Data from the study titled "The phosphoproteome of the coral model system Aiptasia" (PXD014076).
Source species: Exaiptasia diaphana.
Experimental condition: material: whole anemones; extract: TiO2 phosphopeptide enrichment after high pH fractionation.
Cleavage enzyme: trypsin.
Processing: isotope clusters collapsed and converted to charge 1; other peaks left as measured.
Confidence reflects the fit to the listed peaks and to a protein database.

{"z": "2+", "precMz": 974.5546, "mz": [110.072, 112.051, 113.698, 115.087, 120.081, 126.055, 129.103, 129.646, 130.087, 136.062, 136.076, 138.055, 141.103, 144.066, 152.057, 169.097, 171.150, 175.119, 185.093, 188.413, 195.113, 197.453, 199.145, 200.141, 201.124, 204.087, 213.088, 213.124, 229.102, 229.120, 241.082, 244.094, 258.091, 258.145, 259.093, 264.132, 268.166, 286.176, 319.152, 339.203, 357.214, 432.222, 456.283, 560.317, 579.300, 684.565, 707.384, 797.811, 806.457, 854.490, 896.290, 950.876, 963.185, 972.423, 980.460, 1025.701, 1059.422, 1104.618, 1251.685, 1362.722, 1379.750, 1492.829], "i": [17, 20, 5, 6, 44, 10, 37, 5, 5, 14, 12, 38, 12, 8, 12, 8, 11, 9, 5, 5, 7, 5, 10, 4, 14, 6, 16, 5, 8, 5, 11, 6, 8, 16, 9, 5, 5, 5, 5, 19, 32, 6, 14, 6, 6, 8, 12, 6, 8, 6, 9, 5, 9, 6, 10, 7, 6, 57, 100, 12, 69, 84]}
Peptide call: VVSAVLQFGQLVFKQER
Match probability: 0.99
Theoretical neutral mass: 1947.0942 Da
Precursor mass error: +0.2 ppm
Intensity explained: 56%
Backbone bonds with an ion: 12 of 16
Order taken from the database: G9-L11, Q15-E16
Ions assigned: immonium F at 120.081; a2 at 171.150; y1 at 175.119; b2 at 199.145; internal-VSA at 258.145; b3-18 at 268.166; b3 at 286.176; b4-18 at 339.203; b4 at 357.214; y3 at 432.222; b5 at 456.283; y4 at 560.317; y5 at 707.384; y6 at 806.457; y9 at 1104.618; y10 at 1251.685; y11-17 at 1362.722; y11 at 1379.750; y12 at 1492.829